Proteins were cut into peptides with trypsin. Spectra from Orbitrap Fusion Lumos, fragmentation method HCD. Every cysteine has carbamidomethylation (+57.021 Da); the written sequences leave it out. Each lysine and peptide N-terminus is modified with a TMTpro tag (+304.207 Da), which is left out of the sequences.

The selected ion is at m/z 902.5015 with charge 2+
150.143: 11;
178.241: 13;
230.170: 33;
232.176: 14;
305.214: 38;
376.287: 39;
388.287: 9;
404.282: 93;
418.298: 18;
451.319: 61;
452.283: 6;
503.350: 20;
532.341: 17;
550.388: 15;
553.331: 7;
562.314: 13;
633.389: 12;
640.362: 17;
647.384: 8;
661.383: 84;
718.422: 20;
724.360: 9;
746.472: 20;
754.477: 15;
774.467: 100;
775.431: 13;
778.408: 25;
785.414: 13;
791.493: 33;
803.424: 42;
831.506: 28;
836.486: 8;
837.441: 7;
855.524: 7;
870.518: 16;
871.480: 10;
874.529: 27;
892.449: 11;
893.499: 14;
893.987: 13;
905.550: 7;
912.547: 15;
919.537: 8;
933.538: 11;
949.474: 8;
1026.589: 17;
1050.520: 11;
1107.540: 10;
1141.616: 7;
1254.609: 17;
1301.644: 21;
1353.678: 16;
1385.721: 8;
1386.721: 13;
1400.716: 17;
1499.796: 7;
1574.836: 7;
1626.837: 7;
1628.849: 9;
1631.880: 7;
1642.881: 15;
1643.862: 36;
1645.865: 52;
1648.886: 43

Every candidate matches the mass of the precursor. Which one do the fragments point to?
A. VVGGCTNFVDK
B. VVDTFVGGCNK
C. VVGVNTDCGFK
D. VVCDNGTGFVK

VVCDNGTGFVK, option D. Count the b and y ions that match: 6 for A, 6 for B, 7 for C and 18 for D.

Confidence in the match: 99%
Ion assignments: intact tag 305.214, a1 376.287, b1 404.282, y1 451.319, b2 503.350, y2 550.388, y4 754.477, b4 778.408, y5 855.524, b5 892.449, parent-H2O(2+) 893.499, parent-NH3(2+) 893.987, y6 912.547, b6 949.474, y7 1026.589, b7 1050.520, b8 1107.540, y8 1141.616, b9 1254.609, y9 1301.644, b10 1353.678, y10 1400.716